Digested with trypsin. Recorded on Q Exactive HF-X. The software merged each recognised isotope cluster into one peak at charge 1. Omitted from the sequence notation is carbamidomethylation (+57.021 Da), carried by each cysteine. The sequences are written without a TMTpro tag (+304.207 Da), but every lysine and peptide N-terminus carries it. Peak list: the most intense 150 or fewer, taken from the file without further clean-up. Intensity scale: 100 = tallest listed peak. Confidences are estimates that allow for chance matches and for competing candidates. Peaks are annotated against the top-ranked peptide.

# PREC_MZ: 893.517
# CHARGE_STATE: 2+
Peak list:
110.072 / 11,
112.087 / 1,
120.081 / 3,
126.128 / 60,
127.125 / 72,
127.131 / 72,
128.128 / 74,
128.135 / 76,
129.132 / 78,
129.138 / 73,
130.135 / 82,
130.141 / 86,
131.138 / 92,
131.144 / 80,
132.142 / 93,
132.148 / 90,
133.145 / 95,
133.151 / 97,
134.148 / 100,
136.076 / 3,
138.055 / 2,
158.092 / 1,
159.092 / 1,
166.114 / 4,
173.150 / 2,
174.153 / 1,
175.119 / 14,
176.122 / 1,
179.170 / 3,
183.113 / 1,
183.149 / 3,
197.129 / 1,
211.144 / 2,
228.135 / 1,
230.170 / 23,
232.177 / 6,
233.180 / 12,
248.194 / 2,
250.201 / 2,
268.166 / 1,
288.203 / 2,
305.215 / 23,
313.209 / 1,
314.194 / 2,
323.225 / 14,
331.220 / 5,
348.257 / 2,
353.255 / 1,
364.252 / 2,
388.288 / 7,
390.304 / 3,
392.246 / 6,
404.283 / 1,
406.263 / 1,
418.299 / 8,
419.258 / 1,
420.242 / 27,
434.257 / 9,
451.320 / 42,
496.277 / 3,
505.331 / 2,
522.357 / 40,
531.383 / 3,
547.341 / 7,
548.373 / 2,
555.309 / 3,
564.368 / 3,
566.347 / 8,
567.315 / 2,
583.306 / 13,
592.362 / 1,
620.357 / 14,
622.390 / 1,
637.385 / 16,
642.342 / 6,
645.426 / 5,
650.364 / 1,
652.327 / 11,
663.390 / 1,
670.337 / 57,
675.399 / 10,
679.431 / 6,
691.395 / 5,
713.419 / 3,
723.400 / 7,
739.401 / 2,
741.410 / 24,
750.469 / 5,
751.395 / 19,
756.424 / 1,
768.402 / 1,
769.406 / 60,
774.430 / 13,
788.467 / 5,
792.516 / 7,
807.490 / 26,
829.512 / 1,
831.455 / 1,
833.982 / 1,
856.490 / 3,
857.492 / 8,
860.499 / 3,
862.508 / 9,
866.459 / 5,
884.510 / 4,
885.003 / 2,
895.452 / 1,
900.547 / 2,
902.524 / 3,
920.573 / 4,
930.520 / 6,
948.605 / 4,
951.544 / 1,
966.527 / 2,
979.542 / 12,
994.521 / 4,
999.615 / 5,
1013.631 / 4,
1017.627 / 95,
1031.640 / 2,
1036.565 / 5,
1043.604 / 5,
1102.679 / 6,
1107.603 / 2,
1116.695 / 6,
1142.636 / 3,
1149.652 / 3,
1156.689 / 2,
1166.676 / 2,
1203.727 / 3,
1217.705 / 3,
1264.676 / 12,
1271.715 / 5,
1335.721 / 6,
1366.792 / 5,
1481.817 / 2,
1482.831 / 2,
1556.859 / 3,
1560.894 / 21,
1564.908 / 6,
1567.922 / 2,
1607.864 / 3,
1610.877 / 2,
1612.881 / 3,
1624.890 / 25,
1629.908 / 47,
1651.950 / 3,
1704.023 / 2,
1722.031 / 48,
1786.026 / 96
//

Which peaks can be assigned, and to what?
m/z 126.128: reporter ion
m/z 127.125: reporter ion
m/z 127.131: reporter ion
m/z 128.128: reporter ion
m/z 128.135: reporter ion
m/z 129.132: reporter ion
m/z 129.138: reporter ion
m/z 130.135: reporter ion
m/z 130.141: reporter ion
m/z 131.138: reporter ion
m/z 131.144: reporter ion
m/z 132.142: reporter ion
m/z 132.148: reporter ion
m/z 133.145: reporter ion
m/z 133.151: reporter ion
m/z 134.148: reporter ion
m/z 136.076: imm(Y)
m/z 183.149: internal PI-CO
m/z 197.129: internal VP
m/z 211.144: internal PI
m/z 268.166: internal PIG
m/z 305.215: cleaved tag
m/z 392.246: a1
m/z 420.242: b1
m/z 451.320: y1
m/z 496.277: internal PIGLD
m/z 505.331: y2-NH3
m/z 522.357: y2
m/z 555.309: a2
m/z 567.315: internal PIGLDA
m/z 583.306: b2
m/z 620.357: y3-NH3
m/z 637.385: y3
m/z 642.342: a3
m/z 652.327: b3-H2O
m/z 670.337: b3
m/z 741.410: a4
m/z 750.469: y4
m/z 751.395: b4-H2O
m/z 769.406: b4
m/z 807.490: y5
m/z 866.459: b5
m/z 884.510: precursor-H2O^2
m/z 920.573: y6
m/z 951.544: a6
m/z 979.542: b6
m/z 999.615: y7-H2O
m/z 1017.627: y7
m/z 1036.565: b7
m/z 1116.695: y8
m/z 1149.652: b8
m/z 1203.727: y9
m/z 1264.676: b9
m/z 1335.721: b10
m/z 1366.792: y10
m/z 1786.026: precursor

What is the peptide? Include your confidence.
DYSVPIGLDAK, 99%